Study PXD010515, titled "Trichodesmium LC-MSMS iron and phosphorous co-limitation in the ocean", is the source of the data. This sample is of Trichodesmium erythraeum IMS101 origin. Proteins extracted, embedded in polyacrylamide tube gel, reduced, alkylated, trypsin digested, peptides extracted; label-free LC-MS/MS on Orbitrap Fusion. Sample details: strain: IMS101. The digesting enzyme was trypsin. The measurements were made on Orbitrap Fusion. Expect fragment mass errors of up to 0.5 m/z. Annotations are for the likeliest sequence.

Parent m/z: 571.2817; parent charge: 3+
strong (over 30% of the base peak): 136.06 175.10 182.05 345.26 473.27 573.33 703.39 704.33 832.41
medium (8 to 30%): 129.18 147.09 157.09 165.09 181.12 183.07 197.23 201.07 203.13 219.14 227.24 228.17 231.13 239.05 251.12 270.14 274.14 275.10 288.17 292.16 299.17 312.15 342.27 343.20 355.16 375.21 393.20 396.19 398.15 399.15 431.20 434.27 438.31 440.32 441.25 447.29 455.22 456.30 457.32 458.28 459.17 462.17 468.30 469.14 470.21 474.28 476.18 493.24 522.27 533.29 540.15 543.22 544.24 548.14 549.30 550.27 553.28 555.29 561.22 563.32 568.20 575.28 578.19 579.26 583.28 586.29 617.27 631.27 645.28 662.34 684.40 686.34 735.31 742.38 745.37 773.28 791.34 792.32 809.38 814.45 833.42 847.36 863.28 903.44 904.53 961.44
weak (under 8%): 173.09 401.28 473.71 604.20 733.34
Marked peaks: 175.10 y1 +R, 274.14 y2 +V, 345.26 y3 +A, 173.09 y3^2+, 473.27 y4 +Q, 703.39 y6 +MV, 832.41 y7 +E, 903.44 y8 +A, 292.16 b2 +YQ, 393.20 b3 +T, 579.26 b5 +SV, 809.38 b7 +TE, 684.40 b12^2+, 157.09 y1-H2O, 455.22 y4-H2O, 555.29 y5-NH3, 686.34 y6-NH3, 462.17 b4-H2O, 561.22 b5-H2O, 662.34 b6-H2O, 136.06 imm(Y), 704.33 y6 isotope, 833.42 y7 isotope
Sequence: YQTSVTEAEMVQAVR
Confidence: 99%
Formula: C72H118N20O26S; Monoisotopic mass: 1710.8247 Da; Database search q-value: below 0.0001; Source protein: GTP cyclohydrolase 1 (folE, Q10VY5); Protein's organism: Trichodesmium erythraeum